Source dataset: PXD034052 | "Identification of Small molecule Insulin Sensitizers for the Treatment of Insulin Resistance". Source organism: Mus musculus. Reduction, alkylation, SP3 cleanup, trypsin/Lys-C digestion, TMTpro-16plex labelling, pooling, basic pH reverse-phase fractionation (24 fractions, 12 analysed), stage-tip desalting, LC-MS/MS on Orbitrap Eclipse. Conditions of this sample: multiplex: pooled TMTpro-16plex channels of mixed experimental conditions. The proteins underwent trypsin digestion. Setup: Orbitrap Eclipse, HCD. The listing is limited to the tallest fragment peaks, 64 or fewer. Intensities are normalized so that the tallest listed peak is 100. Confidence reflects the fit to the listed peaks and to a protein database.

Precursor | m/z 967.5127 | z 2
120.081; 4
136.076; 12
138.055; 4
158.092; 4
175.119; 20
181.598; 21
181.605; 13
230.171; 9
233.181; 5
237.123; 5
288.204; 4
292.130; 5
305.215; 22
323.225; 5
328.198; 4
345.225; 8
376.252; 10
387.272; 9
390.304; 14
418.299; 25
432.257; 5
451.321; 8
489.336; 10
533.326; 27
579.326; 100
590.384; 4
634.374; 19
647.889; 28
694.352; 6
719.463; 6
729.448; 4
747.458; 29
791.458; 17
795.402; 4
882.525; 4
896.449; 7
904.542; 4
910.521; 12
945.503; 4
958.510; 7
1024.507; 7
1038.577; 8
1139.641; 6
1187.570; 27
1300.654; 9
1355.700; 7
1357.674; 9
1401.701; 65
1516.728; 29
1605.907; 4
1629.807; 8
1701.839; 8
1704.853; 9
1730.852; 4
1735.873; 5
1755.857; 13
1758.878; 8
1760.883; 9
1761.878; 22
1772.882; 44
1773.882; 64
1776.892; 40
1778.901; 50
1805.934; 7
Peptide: [+304.2071]-IDTIYQTTDFSGIR, probability 99%
PTMs: a TMTpro tag on the N-terminus
Elemental formula: C80[13C]7H137N19[15N]2O28
Mass error: -0.5 ppm
Matched intensity: 53%
Source protein: Disintegrin and metalloproteinase domain-containing protein 10 (Adam10, O35598)
Protein positions: 254-267
Species: Mus musculus
Measured neutral mass: 1933.011 Da
Termini: one end was not made by the enzyme
Stretches of unproven order: none
Matched peaks:
m/z 120.081: immonium F
m/z 136.076: immonium Y
m/z 158.092: y1-NH3
m/z 175.119: y1
m/z 288.204: y2
m/z 292.130: internal-YQ
m/z 305.215: intact tag
m/z 328.198: y3-NH3
m/z 345.225: y3
m/z 390.304: a1
m/z 418.299: b1
m/z 432.257: y4
m/z 533.326: b2
m/z 579.326: y5
m/z 634.374: b3
m/z 694.352: y6
m/z 719.463: a4
m/z 729.448: b4-H2O
m/z 747.458: b4
m/z 795.402: y7
m/z 882.525: a5
m/z 896.449: y8
m/z 910.521: b5
m/z 958.510: precursor-H2O++
m/z 1024.507: y9
m/z 1038.577: b6
m/z 1187.570: y10
m/z 1300.654: y11
m/z 1355.700: b9
m/z 1401.701: y12
m/z 1516.728: y13
m/z 1629.807: b12-NH3